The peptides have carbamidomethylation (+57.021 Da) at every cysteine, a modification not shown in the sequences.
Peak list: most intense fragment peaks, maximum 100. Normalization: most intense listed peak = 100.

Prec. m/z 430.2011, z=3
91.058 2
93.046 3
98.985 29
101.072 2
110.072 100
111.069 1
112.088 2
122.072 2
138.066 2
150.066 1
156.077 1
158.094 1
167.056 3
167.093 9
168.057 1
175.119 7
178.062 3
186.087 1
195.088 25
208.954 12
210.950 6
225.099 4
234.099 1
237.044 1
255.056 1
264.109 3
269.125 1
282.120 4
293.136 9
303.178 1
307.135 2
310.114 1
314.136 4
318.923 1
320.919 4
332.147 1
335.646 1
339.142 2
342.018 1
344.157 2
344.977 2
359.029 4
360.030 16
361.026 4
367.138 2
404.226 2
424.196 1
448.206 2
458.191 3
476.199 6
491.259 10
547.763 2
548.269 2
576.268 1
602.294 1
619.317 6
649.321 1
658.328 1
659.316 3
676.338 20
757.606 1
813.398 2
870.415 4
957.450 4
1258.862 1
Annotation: y1 (175.119); y2 (303.178); y3 (404.226); y4 (491.259); y5 (619.317); y6 (676.338); y7 (813.398); y8 (870.415); y9 (957.450); y10^2+ (547.763); y11^2+ (576.268); b2 (195.088); b3 (332.147); b5 (476.199); b6^2+ (307.135); b7^2+ (335.646); y1-NH3 (158.094); y5-NH3 (602.294); y6-H2O (658.328); y6-NH3 (659.316); b3-H2O (314.136); b5-H2O (458.191); a2 (167.093); a5 (448.206); parent-H2O^3+ (424.196); int(GQ) (186.087); int(HS) (225.099); int(GHS-H2O) (264.109); int(GHS) (282.120); int(GHSG) (339.142); Imm-Q (101.072); Imm-H (110.072); Imm-R-NH3 (112.088); y10^2+ isotope (548.269)
Top candidate: HGHSGHGQSTQR
Posterior probability: 0.99
Other candidates: n/a
Modifications: none
Elemental formula: C50H77N23O18
Explained intensity: 67%
Cleavages seen: 11 of 11
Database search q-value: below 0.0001
Source protein: Filaggrin-2 (FLG2, Q5D862)
Measured neutral mass: 1287.581 Da

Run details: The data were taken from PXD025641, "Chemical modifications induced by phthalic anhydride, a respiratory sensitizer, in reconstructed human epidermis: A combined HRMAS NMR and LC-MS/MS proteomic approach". The origin of the sample is Homo sapiens. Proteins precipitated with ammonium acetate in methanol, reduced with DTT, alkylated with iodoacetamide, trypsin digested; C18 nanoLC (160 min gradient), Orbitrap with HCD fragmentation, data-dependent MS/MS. The sample: material: reconstructed human epidermis; treatment: phthalic anhydride (13C). The enzyme used for digestion was trypsin. The instrument in this experiment was Q Exactive HF.